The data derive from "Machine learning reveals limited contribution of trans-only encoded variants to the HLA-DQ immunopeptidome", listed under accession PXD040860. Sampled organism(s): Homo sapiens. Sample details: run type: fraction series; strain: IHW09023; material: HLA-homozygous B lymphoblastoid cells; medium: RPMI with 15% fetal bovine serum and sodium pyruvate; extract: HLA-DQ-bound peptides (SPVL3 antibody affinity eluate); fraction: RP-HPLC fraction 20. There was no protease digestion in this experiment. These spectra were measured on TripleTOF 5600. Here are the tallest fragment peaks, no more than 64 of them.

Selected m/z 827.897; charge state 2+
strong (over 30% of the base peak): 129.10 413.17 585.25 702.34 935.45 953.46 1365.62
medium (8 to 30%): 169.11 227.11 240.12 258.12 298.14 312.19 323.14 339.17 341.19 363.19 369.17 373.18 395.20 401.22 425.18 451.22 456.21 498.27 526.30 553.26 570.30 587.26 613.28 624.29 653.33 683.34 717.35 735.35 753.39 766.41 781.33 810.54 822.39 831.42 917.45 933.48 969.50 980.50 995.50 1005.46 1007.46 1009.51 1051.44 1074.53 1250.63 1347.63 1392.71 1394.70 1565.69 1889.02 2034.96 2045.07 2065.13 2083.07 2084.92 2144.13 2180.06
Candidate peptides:
* SPSSPEPASLPAEDISA	fairly high, 90%
Formula: C70H111N17O29
Monoisotopic mass: 1653.7734 Da
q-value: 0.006
Species: Homo sapiens
Order taken from the database: S1-P5, P7-L10, P11-D14, I15-A17
Matched peaks:
702.34	y7
456.21	b5
585.25	b6
953.46	b10
1365.62	b14
587.26	y6-H2O
935.45	b10-H2O
1347.63	b14-H2O
298.14	int(EPA)
413.17	int(PAED)
613.28	int(PAEDIS)